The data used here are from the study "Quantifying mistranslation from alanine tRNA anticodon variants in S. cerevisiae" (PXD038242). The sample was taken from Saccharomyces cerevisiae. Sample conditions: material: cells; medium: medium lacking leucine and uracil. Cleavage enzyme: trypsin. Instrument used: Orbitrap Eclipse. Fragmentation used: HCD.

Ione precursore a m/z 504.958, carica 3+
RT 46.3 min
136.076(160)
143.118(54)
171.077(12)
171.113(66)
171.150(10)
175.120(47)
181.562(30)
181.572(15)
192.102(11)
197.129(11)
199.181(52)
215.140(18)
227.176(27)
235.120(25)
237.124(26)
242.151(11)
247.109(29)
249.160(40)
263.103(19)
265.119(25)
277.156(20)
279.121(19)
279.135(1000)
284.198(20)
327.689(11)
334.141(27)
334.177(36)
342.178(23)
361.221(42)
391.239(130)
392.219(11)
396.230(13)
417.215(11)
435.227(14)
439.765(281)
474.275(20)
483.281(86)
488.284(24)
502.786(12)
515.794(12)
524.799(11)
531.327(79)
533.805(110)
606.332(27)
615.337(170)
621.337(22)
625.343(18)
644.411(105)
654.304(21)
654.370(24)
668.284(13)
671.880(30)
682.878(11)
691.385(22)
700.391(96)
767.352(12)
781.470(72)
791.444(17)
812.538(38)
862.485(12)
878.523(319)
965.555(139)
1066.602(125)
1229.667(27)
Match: IGLYTSPHLK(+42.01)SVR
Chance of being right: 99%
PTMs: acetylation on K10 | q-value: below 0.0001 | Source protein: Folylpolyglutamate synthase (MET7, Q08645) | Protein positions: 152-164 | Measured neutral mass: 1511.852 Da
Peak assignments:
imm Y	136.076
a2	143.118
b2	171.113
y1	175.120
int. PH	235.120
int. YT-CO	237.124
int. YT-H2O	247.109
int. LY-CO	249.160
int. YT	265.119
int. LY	277.156
b3	284.198
int. GLY	334.177
y3	361.221
y6(2+)	391.239
b8(2+)	435.227
y7(2+)	439.765
y8-H2O(2+)	474.275
y8(2+)	483.281
y9-H2O(2+)	524.799
y4	531.327
y9(2+)	533.805
y10-H2O(2+)	606.332
y10(2+)	615.337
y5	644.411
y11(2+)	671.880
y12-H2O(2+)	691.385
y12(2+)	700.391
y6	781.470
y7	878.523
y8	965.555
y9	1066.602
y10	1229.667